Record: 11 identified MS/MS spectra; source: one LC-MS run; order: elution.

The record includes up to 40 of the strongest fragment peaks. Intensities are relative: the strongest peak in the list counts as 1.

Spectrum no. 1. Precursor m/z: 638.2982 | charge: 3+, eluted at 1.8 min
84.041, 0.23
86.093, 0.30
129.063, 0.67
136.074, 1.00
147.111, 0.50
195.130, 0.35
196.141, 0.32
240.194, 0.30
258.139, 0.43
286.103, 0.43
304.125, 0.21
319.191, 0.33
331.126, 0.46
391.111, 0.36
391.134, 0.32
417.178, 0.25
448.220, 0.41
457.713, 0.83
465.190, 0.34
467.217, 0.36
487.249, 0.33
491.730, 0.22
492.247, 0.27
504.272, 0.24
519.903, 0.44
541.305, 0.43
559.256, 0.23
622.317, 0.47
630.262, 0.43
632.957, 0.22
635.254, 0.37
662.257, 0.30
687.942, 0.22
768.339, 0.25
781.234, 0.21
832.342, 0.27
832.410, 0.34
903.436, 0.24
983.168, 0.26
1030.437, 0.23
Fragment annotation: y(1) 147.11, y(3) 319.19, y(6) 622.32, y(8)^2 457.71, b(4)-H2O 467.22, b(7)-NH3 768.34, b(9)-NH3^2 491.73, imm. E-H2O 84.04, imm. Y 136.07
Sequence: QQLDGKDVDYEATMATK (0.90)
Modifications: none
Chemical formula: C80H129N21O31S

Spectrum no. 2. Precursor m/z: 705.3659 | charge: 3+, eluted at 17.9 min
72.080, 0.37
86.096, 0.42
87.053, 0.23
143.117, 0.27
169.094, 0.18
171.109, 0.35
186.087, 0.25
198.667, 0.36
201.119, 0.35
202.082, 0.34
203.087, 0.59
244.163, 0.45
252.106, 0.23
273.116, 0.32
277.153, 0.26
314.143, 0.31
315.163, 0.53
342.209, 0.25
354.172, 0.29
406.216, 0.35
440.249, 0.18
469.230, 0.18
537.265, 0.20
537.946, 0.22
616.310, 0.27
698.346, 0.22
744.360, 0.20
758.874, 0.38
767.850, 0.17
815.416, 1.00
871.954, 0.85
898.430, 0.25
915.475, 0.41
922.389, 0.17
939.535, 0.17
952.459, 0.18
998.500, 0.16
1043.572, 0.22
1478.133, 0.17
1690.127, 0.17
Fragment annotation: y(8) 915.48, y(14)^2 758.87, y(15)^2 815.42, y(16)^2 871.95, b(2) 171.11, y(8)-NH3 898.43, b(4)-H2O 354.17, a(2) 143.12, internal-ANS 273.12, internal-NSI 315.16, imm. V 72.08, imm. L/I 86.10, imm. N 87.05
Sequence: VANSIIGATC[Carbamidomethyl]LVASPAERER (0.90)
Modifications: carbamidomethylation on C10
Chemical formula: C88H152N28O30S

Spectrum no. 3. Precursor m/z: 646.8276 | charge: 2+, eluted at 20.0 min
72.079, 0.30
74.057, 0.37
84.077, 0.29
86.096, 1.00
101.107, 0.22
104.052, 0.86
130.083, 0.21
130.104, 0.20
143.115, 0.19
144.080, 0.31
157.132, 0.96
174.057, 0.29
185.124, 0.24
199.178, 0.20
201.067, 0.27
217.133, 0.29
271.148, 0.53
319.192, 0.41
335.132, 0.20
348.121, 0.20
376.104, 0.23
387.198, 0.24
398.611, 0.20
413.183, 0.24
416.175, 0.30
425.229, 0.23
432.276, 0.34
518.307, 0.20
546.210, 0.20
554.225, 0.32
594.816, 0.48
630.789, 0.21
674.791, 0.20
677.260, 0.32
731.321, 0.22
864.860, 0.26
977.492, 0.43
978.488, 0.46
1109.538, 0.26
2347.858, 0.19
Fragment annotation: y(3) 319.19, y(4) 432.28, y(9) 977.49, b(2) 185.12, y(1)-NH3 130.08, b(4)-H2O 413.18, a(2) 157.13, imm. V 72.08, imm. T 74.06, imm. L/I 86.10, imm. K 101.11, imm. M 104.05, y(9) iso1 978.49
Sequence: ALMDEMAVIATK (0.90)
Modifications: none
Chemical formula: C55H97N13O18S2

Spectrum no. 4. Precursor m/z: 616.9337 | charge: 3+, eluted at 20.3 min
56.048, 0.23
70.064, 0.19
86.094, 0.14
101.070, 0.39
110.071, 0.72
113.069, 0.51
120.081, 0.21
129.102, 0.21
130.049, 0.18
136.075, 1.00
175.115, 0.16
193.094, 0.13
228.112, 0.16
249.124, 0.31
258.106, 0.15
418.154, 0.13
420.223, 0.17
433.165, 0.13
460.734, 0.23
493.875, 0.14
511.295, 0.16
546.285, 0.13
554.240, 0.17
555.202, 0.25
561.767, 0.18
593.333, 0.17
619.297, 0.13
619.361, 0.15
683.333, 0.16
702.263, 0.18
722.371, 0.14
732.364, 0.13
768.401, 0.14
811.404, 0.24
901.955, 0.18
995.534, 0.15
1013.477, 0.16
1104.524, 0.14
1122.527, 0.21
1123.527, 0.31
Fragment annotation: y(1) 175.12, y(4) 546.29, y(5) 683.33, y(6) 811.40, y(8) 1013.48, y(13)^3 554.24, y(9)-H2O 1123.53, imm. L/I 86.09, imm. Q 101.07, imm. H 110.07, imm. F 120.08
Sequence: GMQEFDQAMQHLEER (0.90)
Modifications: none
Chemical formula: C76H117N23O27S2

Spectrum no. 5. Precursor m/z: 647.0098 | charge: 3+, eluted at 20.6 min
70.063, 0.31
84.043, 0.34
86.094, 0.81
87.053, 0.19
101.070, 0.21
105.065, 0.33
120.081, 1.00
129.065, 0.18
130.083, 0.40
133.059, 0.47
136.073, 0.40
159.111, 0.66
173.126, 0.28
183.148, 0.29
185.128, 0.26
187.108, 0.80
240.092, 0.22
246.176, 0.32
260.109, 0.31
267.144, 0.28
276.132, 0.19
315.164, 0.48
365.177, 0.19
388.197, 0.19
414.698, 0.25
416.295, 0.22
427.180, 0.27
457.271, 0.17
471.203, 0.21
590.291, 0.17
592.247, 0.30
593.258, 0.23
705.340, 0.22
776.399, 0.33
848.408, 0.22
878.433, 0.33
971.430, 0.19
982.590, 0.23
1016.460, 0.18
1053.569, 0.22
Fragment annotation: y(2) 246.18, y(3)^2 159.11, y(9) 982.59, b(2) 187.11, b(4) 315.16, y(1)-NH3 130.08, imm. P 70.06, imm. E-H2O 84.04, imm. L/I 86.09
Sequence: SVGADVEIADGERLPLAVK (0.90)
Modifications: none
Chemical formula: C84H143N23O29

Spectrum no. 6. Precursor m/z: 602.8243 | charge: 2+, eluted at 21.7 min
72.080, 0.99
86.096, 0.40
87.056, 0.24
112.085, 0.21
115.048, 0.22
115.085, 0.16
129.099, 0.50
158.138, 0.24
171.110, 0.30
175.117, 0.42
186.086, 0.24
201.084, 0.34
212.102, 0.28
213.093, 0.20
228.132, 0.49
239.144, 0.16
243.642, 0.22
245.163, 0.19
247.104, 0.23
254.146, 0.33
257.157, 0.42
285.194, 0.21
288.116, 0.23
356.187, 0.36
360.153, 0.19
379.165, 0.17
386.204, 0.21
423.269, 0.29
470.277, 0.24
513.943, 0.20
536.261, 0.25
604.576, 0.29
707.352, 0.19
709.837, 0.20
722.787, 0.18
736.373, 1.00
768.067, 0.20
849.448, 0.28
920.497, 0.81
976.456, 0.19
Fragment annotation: y(1) 175.12, y(6) 736.37, y(7) 849.45, y(8) 920.50, b(3) 186.09, b(5) 356.19, y(2)-NH3 257.16, internal-AGV 228.13, imm. V 72.08, imm. L/I 86.10, imm. R-NH3 112.09
Sequence: GAGVAIPMFSVR (0.90)
Modifications: none
Chemical formula: C54H89N15O14S

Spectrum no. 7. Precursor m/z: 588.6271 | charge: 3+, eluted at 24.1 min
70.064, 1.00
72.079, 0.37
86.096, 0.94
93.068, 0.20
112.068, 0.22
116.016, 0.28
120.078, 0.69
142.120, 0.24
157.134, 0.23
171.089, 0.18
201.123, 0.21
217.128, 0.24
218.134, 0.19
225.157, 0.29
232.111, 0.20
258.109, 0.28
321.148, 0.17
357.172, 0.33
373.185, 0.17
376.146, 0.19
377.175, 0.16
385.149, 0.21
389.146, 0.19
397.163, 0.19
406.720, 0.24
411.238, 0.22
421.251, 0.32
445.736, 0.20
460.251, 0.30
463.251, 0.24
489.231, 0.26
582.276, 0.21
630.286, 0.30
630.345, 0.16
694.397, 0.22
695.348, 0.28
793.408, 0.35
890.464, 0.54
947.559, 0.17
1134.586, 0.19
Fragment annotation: y(5) 630.35, y(6) 793.41, y(7) 890.46, y(7)^2 445.74, y(9) 1134.59, b(3) 357.17, b(5) 630.29, y(11)-H2O^2 695.35, a(2) 201.12, internal-EQ 258.11, internal-PYD 376.15, internal-PYDL 489.23, imm. P 70.06, imm. V 72.08, imm. L/I 86.10, imm. F 120.08
Sequence: VEQLC[Carbamidomethyl]PFPYDLVQR (0.90)
Modifications: carbamidomethylation on C5
Chemical formula: C80H122N20O23S

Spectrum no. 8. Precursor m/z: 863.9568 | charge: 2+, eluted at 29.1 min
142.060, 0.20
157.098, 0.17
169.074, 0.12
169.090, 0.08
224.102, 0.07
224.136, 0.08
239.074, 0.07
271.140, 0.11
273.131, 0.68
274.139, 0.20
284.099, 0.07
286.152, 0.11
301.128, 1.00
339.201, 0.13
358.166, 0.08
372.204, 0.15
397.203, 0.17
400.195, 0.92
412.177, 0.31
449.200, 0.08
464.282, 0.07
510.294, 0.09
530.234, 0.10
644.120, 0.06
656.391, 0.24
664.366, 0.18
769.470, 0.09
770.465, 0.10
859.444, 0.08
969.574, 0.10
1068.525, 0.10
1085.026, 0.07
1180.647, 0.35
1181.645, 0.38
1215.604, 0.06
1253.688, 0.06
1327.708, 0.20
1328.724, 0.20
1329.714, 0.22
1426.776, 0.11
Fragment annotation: y(6) 656.39, y(7) 769.47, y(11) 1180.65, y(12) 1327.71, y(12)^2 664.37, y(13) 1426.78, b(2) 301.13, b(3) 400.20, b(2)-NH3 284.10, b(4)-NH3 530.23, a(2) 273.13, a(3) 372.20, internal-WV 286.15, internal-LPAD 397.20, internal-PDQA 412.18, internal-PADLI 510.29, a(2) iso1 274.14, y(11) iso1 1181.65, y(12) iso1 1328.72, y(12) iso2 1329.71
Sequence: NWVFPDQALPADLIK (0.90)
Modifications: none
Chemical formula: C82H123N19O22

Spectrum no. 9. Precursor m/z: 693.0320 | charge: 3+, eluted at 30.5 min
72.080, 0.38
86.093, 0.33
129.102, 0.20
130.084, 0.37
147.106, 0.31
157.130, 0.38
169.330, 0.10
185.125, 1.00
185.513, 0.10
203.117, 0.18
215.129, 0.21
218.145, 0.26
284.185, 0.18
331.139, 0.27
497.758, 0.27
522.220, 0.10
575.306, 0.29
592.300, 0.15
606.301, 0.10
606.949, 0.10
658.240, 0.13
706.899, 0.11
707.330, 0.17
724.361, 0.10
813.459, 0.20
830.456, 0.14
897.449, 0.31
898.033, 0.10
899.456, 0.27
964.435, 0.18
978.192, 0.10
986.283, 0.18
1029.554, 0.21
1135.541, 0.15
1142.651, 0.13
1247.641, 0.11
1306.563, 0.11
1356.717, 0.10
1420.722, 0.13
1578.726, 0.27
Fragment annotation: y(1) 147.11, y(2) 218.15, y(5) 575.31, y(8) 830.46, y(10) 1029.55, y(11) 1142.65, y(16)^2 897.45, b(2) 185.13, b(3) 284.19, b(11) 1247.64, y(1)-H2O 129.10, y(1)-NH3 130.08, y(8)-NH3 813.46, a(2) 157.13, imm. V 72.08, imm. L/I 86.09
Sequence: ALVM[Oxidation]LEDFLAQALANKDAK (0.90)
Modifications: oxidation on M4
Chemical formula: C92H153N23O29S

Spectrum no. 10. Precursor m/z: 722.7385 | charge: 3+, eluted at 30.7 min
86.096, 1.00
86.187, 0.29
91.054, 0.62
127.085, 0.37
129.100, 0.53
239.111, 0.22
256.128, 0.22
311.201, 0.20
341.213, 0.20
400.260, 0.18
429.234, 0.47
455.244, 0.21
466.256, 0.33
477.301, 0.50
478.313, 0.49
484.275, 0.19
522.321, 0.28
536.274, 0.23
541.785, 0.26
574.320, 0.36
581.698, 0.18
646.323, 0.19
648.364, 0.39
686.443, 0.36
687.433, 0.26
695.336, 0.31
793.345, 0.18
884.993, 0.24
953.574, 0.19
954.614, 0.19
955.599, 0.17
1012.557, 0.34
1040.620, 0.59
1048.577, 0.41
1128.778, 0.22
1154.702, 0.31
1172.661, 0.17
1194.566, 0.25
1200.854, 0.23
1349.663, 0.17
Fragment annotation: y(6) 686.44, y(7)^2 400.26, y(9) 953.57, y(9)^2 477.30, y(10) 1040.62, y(18)^2 1012.56, b(6) 646.32, y(1)-H2O 129.10, b(13)-H2O 1349.66, internal-QLV 341.21, imm. L/I 86.10
Sequence: AAYQLVHTEISPGLLEAIIK (0.90)
Modifications: none
Chemical formula: C100H164N24O29

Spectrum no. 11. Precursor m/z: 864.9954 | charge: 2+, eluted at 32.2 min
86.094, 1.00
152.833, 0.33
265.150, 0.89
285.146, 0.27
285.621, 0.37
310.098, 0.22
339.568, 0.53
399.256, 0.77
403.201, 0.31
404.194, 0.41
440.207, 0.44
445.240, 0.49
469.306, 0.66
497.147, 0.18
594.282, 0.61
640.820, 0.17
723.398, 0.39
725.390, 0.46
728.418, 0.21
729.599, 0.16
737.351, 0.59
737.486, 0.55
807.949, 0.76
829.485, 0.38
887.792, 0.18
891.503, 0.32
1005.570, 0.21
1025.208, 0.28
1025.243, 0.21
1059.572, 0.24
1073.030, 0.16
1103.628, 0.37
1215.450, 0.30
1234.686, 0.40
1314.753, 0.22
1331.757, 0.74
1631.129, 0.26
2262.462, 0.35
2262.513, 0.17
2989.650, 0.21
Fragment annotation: y(8) 728.42, y(11) 1103.63, y(13) 1331.76, b(3) 285.15, y(13)-NH3 1314.75, imm. L/I 86.09
Sequence: VANLVEYLVGPLGSGLK (0.90)
Modifications: none
Chemical formula: C80H133N19O23

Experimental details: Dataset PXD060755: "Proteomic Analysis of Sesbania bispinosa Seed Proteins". Seeds ground, Tris-HCl extraction, ammonium sulfate precipitation (30/60/90%), SDS-PAGE, in-gel carbamidomethylation and trypsin digestion; nano-LC chip C8 reversed phase, positive mode DDA on Agilent 6540 Q-TOF. Protease: trypsin. Instrument = 6540 Q-TOF LC/MS.